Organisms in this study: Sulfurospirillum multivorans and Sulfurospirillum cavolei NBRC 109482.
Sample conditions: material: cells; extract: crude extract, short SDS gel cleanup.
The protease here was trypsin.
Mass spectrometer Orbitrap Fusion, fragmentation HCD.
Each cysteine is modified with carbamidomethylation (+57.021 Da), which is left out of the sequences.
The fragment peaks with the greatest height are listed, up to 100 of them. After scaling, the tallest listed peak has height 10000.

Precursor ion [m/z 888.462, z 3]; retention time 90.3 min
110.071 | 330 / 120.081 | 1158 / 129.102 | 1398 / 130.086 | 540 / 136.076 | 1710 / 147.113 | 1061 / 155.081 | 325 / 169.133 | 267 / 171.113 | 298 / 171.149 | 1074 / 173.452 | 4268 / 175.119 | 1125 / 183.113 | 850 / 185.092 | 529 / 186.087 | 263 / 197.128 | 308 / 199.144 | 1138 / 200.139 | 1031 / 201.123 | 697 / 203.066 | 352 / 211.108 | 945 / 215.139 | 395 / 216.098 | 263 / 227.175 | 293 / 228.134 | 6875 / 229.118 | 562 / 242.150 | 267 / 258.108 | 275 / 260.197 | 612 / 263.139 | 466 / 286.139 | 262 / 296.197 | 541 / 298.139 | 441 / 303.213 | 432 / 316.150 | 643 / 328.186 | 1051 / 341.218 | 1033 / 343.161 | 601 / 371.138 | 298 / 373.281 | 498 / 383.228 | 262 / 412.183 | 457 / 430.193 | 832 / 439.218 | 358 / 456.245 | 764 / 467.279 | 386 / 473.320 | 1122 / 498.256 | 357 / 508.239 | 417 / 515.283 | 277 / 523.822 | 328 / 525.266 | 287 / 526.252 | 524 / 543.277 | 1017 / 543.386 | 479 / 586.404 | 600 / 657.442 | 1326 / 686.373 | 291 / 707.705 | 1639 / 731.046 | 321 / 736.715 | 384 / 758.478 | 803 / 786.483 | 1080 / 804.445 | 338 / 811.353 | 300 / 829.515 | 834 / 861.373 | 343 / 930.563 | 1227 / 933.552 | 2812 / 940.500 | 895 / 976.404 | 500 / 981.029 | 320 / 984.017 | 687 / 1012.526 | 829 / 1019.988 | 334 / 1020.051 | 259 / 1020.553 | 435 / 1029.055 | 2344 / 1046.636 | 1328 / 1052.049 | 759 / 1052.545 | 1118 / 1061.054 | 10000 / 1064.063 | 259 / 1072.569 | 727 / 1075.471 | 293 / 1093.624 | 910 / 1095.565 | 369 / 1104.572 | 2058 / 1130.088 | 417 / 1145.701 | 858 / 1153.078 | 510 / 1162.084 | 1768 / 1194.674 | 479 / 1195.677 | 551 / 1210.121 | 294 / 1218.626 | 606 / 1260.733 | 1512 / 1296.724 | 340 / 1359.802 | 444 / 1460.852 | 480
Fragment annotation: 175.119 y1 +R; 303.213 y2 +K; 473.320 y4 +GI; 586.404 y5 +L; 657.442 y6 +A; 786.483 y7 +E; 933.552 y8 +F; 467.279 y8^2+; 1046.636 y9 +I; 523.822 y9^2+; 1145.701 y10 +V; 1260.733 y11 +D; 1359.802 y12 +V; 1460.852 y13 +T; 804.445 y14^2+ +M(+15.99); 940.500 y17^2+ +GTN; 984.017 y18^2+ +S; 1012.526 y19^2+ +G; 1061.054 y20^2+ +P; 1104.572 y21^2+ +S; 1162.084 y22^2+ +D; 1218.626 y23^2+ +L; 228.134 b2 +LN; 341.218 b3 +L; 456.245 b4 +D; 543.277 b5 +S; 1029.055 y20-CH4SO^2+; 1052.049 y20-H2O^2+; 1052.545 y20-NH3^2+; 1072.569 y21-CH4SO^2+; 1095.565 y21-H2O^2+; 1130.088 y22-CH4SO^2+; 1153.078 y22-H2O^2+; 1210.121 y23-NH3^2+; 211.108 b2-NH3; 439.218 b4-NH3; 525.266 b5-H2O; 526.252 b5-NH3; 200.139 a2; 515.283 a5; 155.081 int. PG; 171.113 int. LG; 183.113 int. TV-H2O; 185.092 int. SP; 201.123 int. TV; 203.066 int. DS; 216.098 int. TN; 229.118 int. LD; 242.150 int. ALG; 298.139 int. LDS-H2O; 316.150 int. LDS; 328.186 int. DVI; 343.161 int. NLD; 430.193 int. NLDS; 120.081 imm. F
Matches:
1) LNLDSPGSGTNM(+15.99)TVDVIFEALGIKR: secure, 99%
Modified residues: oxidation on M12
Theoretical neutral mass: 2662.3636 Da
Share of listed intensity explained: 67%
Cleavages seen: 20 of 24
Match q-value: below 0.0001
Taxon: Sulfurospirillum multivorans
Measured neutral mass: 2662.364 Da
Order taken from the database: L1-N2, G9-N11, G22-I23